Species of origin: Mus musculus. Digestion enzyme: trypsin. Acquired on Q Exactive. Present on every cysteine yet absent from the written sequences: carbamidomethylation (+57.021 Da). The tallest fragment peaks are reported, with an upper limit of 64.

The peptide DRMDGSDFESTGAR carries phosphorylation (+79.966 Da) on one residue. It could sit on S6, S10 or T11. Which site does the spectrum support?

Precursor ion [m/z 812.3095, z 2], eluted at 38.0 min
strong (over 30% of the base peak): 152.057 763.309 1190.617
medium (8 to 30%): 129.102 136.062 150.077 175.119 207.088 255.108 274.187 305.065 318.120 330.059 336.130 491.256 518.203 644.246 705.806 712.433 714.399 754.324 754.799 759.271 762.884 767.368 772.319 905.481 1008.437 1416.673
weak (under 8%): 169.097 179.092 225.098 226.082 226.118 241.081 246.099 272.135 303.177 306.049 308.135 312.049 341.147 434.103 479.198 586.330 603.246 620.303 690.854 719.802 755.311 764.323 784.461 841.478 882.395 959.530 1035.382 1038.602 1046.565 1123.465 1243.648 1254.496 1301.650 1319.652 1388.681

Site assignment: S6 (DRMDGS(ph)DFESTGAR). Take y5 at 491.256, y6 at 620.303 and y7 at 767.368: this evidence fits S6 and not S10. y5 at 491.256, y6 at 620.303 and y7 at 767.368 can be matched with the modification on S6, but not with it on T11.

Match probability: 0.99
Annotation: 518.203 = b4; 705.806 = y13-H3PO4 2+; 767.368 = y7; 175.119 = y1; 1008.437 = y10-H3PO4; 759.271 = b7-H3PO4; 491.256 = y5; 255.108 = b2-NH3; 754.799 = y13 2+; 644.246 = b6-H3PO4; 1254.496 = y12-H3PO4; 272.135 = b2; 1035.382 = b9-H3PO4; 1123.465 = y11-H3PO4; 620.303 = y6; 882.395 = y8; 303.177 = y3